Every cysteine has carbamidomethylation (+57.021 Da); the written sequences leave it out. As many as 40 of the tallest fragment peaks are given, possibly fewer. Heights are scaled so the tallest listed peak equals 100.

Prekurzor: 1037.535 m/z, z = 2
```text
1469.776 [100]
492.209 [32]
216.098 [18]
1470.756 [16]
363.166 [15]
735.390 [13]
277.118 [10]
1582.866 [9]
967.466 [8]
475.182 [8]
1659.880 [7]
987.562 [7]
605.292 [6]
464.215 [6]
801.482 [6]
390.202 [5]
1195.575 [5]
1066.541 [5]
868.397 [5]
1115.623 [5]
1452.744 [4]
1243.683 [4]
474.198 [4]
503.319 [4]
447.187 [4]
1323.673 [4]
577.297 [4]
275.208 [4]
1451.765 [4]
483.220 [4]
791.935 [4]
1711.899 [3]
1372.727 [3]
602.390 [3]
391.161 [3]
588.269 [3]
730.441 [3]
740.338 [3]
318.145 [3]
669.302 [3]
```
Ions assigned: y2 275.21; y4 503.32; y5 602.39; y6 730.44; y7 801.48; y8 987.56; y9 1115.62; y10 1243.68; y11 1372.73; y12 1469.78; y12++ 735.39; y13 1582.87; y13++ 791.94; y14 1711.90; b2 216.10; b3 363.17; b4 492.21; b5 605.29; y12-H2O 1451.77; y12-NH3 1452.74; b4-H2O 474.20; b4-NH3 475.18; b5-NH3 588.27; a4 464.22; a5 577.30; internal-FE 277.12; internal-FEI 390.20; internal-NFE 391.16; internal-PEQQ 483.22; internal-PEQQW 669.30; internal-PEQQWA 740.34
Candidate sequences:
* TNFEIPEQQWAQVVEKK	99%
PTMs: none
Elemental formula: C94H144N24O29
Calculated monoisotopic mass: 2073.0531 Da
Share of listed intensity explained: 84%
Bond coverage: 13 of 16
Protein: alcohol dehydrogenase (SMACR_02442, A0A8S8ZTK0)
Residues: 2-18

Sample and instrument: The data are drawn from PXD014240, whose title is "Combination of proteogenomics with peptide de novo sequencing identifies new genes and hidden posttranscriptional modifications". Species of origin: Sordaria macrospora. Conditions of this sample: strain: R19027 (wild type); genotype: wild type; genome: PRJNA391581; material: mycelium; time: 7 days; medium: BMM liquid medium; method: trypsin digestion, pH 8. Digestion was done with trypsin.